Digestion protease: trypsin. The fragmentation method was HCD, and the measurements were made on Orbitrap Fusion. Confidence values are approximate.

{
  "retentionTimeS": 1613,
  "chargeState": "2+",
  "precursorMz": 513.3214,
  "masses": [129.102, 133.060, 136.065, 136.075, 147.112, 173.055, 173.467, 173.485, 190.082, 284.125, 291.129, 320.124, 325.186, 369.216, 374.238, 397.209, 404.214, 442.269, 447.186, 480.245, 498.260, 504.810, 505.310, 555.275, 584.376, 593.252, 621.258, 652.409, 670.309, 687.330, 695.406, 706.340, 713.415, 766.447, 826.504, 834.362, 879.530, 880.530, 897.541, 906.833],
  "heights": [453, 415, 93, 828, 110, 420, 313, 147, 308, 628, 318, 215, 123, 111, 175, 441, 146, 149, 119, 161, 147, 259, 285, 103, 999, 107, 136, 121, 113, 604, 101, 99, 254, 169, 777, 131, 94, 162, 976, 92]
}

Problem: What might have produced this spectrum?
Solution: KALEPINLK
Estimated probability: 99%

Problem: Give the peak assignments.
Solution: 129.102 (y1-H2O), 147.112 (y1), 325.186 (internal PIN), 374.238 (y3), 442.269 (b4), 504.810 (p-NH3++), 505.310 (p-NH3++ 13C), 584.376 (y5), 652.409 (b6), 695.406 (y6-H2O), 713.415 (y6), 766.447 (b7), 826.504 (y7), 879.530 (b8), 880.530 (y8-NH3), 897.541 (y8)